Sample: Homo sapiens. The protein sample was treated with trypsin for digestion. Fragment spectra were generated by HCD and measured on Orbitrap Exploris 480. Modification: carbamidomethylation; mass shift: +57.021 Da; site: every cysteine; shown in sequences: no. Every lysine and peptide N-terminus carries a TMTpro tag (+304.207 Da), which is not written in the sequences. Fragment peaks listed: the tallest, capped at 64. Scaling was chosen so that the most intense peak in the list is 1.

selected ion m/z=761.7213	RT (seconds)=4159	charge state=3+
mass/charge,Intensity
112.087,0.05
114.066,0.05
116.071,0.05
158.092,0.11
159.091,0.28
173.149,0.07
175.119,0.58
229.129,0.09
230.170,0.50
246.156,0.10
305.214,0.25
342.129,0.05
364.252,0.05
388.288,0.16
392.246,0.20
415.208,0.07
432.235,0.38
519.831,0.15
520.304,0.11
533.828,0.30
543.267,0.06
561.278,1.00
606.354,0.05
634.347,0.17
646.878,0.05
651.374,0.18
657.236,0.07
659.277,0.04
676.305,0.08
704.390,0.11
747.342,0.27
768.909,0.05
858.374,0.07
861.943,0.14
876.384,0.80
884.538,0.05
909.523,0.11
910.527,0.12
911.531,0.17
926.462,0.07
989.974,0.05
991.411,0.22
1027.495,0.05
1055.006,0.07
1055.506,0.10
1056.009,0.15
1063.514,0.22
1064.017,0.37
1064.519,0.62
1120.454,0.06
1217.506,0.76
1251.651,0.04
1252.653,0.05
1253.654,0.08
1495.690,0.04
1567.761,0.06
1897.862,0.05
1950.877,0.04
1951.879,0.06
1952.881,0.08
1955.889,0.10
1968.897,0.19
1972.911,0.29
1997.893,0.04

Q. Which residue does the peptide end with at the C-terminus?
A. That is arginine (R).

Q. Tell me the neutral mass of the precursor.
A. The calculation (m/z − 1.00728) × 3 returns 2282.142 Da.

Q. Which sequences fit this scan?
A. SQNKPEDEADEWAR 0.99

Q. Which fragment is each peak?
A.
112.087,R-NH3 immonium
158.092,y1-NH3
159.091,W immonium
175.119,y1
229.129,y2-NH3
246.156,y2
305.214,tag ion
342.129,int PED
364.252,a1
392.246,b1
415.208,y3-NH3
432.235,y3
520.304,b2
533.828,b4++
543.267,y4-H2O
561.278,y4
606.354,a3
634.347,b3
646.878,b6++
657.236,int PEDEAD
659.277,y5-NH3
676.305,y5
704.390,b7++
747.342,y6
768.909,b8++
858.374,y7-H2O
861.943,b10++
876.384,y7
926.462,b11++
991.411,y8
1120.454,y9
1217.506,y10

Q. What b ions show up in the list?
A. b1, b2, b3, b4, b6, b7, b8, b10 and b11.

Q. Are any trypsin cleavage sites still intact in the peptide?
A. Zero.